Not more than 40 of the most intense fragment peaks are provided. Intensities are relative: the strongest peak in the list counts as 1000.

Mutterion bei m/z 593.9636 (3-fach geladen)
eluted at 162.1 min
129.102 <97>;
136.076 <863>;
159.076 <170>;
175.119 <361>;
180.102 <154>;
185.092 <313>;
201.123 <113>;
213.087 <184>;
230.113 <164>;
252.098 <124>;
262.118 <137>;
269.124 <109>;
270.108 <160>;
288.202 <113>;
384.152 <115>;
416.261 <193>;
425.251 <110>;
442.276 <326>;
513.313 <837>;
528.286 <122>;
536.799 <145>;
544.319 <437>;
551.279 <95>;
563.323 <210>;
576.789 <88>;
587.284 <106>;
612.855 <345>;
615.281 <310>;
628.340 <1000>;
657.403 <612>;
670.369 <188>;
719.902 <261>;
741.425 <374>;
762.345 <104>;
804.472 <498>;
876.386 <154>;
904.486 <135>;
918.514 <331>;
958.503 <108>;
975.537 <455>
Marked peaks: y1 +R = 175.12, y4 +PAV = 442.28, y5 +A = 513.31, y6 +D = 628.34, y7 +L = 741.43, y8 +Y = 904.49, b6 = 615.28, b7 +F = 762.35, b8 +N = 876.39, y4-NH3 = 425.25, b6-CH4SO = 551.28, a6 = 587.28, internal-FN = 262.12, Imm-Y = 136.08
What it could be:
1. IM(ox)EGPAFNYLDAPAVR (high)
Modifications: oxidation on M2; Formula: C80H122N20O24S; Monoisotopic mass: 1778.8662 Da; Mass error: +1.6 ppm; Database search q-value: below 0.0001; Protein match: Pyruvate dehydrogenase E1 component subunit beta (pdhb, Q7T368); Position in protein: 309-324; Protein's organism: Danio rerio; Order taken from the database: I1-A6, P13-V15

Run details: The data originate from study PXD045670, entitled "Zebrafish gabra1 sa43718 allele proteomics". The sample under study is from Danio rerio. The sample: material: whole brain homogenate. Protease: trypsin. Instrument used: Q Exactive.